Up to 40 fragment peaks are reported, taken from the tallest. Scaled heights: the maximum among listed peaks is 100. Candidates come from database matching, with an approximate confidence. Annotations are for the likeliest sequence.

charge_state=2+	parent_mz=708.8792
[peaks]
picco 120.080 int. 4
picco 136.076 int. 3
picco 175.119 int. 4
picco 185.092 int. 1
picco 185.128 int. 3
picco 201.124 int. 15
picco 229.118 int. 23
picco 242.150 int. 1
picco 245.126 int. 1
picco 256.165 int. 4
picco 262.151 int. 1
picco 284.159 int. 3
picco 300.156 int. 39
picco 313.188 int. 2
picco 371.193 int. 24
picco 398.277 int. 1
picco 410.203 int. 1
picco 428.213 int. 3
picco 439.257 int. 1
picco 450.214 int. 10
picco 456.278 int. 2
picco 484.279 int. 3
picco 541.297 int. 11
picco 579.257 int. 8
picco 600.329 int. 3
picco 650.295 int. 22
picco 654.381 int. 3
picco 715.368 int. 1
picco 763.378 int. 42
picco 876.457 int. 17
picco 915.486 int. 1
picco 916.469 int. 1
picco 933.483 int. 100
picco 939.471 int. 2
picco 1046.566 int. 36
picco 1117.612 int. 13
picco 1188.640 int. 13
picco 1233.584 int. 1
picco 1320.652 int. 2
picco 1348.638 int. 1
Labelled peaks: 175.12 y1, 185.13 internal LA, 201.12 a2, 229.12 b2, 242.15 internal ALG, 245.13 y2-NH3, 256.17 internal LAA, 262.15 y2, 300.16 b3, 313.19 internal AALG, 371.19 b4, 450.21 y4, 456.28 a5, 484.28 b5, 541.30 b6, 579.26 y5, 650.30 y6, 654.38 b7, 763.38 y7, 876.46 y8, 933.48 y9, 1046.57 y10, 1117.61 y11, 1188.64 y12
Shortlist:
  DLAALGIIAEGMSR - 99%
Modifications: none | Molecular formula: C60H105N17O20S | Calculated mass: 1415.7442 Da | Precursor mass error: -0.3 ppm | Precursor neutral mass: 1415.744 Da | Order taken from the database: D1-L2, G11-M12

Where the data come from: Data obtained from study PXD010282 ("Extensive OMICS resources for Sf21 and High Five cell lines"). Species listed for the study: Spodoptera frugiperda and Trichoplusia ni. Sample conditions: strain: High Five; material: cells; extract: tryptic peptides, high pH reversed-phase prefractionated; method: MaxQuant Andromeda peak list, HCD FTMS. Enzymatic digestion was performed using trypsin. Peaks come from MaxQuant's processed lists, in which most multiply charged fragments are given as 1+.